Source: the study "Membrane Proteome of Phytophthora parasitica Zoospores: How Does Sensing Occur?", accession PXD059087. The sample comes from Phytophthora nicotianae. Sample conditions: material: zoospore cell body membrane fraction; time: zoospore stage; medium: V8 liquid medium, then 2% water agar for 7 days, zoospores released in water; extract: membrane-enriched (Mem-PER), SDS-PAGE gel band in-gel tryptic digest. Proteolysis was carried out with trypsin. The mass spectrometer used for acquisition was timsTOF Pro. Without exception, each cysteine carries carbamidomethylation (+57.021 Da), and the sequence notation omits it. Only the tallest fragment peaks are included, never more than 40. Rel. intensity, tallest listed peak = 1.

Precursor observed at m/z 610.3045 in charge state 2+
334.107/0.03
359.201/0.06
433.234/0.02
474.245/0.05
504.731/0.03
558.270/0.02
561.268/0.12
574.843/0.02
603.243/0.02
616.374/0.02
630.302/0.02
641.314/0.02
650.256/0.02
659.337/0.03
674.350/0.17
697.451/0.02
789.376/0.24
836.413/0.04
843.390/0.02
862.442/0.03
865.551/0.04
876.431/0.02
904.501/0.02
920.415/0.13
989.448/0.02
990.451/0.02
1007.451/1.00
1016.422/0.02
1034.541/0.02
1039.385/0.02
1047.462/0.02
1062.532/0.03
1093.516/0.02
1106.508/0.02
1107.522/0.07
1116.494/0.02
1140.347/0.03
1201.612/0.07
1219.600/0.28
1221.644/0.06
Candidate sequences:
  LVSMDLSDPSR (high, 99%)
Modifications: none; Formula: C50H86N14O19S; Calculated monoisotopic mass: 1218.5914 Da; Precursor error: +2.5 ppm; Matched intensity: 73%; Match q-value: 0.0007; Precursor neutral mass: 1218.594 Da; Order not shown by the fragments: S7-D8, P9-R11
Explained peaks: 359.201: y3 | 561.268: y5 | 674.350: y6 | 789.376: y7 | 920.415: y8 | 1007.451: y9 | 1106.508: y10 | 659.337: b6 | 989.448: y9-H2O | 843.390: b8-H2O | 1219.600: precursor | 334.107: internal SMD | 990.451: y9-H2O isotope